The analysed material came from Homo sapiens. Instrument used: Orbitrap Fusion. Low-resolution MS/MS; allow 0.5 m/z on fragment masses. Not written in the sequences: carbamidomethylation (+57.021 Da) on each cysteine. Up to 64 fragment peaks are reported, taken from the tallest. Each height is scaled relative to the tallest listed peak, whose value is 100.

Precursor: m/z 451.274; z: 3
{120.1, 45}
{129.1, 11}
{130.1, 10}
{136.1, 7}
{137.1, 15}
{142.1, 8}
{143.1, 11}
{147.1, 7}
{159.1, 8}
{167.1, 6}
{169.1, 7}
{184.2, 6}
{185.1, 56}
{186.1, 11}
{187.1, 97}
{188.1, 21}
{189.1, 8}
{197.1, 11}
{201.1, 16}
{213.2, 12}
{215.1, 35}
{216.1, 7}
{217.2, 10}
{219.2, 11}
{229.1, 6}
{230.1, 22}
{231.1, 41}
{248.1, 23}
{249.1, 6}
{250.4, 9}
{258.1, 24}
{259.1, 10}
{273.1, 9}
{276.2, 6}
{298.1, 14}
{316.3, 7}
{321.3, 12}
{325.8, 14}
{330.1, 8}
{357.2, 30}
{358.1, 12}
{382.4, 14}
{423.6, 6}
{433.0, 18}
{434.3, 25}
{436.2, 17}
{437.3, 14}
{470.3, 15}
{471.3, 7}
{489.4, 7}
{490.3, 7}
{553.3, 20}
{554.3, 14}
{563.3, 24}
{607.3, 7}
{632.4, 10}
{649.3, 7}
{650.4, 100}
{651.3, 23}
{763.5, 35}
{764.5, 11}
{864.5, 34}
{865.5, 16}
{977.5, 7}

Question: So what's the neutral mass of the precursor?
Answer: Neutral mass = 3 × (m/z − 1.00728) = 1350.800 Da.

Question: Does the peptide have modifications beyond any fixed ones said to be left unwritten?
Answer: Yes, this peptide has a heavy SILAC label on K10 and a heavy SILAC label on R11.

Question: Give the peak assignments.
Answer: y1 +R[+10.0083] 185.1 | y2 +K[+8.0142] 321.3 | y3 +L 434.3 | y4 +E 563.3 | y5 +S 650.4 | y5(2+) 325.8 | y6 +L 763.5 | y6(2+) 382.4 | y7 +T 864.5 | y7(2+) 433.0 | y8 +L 977.5 | y8(2+) 489.4 | b2 +QF 276.2 | y1-H2O 167.1 | y5-H2O 632.4 | b2-H2O 258.1 | b3-H2O 357.2 | b4-H2O 470.3 | a2 248.1 | immonium F 120.1 | y5+i 651.3 | y6+i 764.5 | y7+i 865.5

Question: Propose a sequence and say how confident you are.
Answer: QFVLTLSELK[+8.0142]R[+10.0083] - 99%

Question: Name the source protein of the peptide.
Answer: DNA-directed RNA polymerase III subunit RPC5 (POLR3E, Q9NVU0), residues 573 to 583.

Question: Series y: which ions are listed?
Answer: y1, y2, y3, y4, y5, y6, y7 and y8.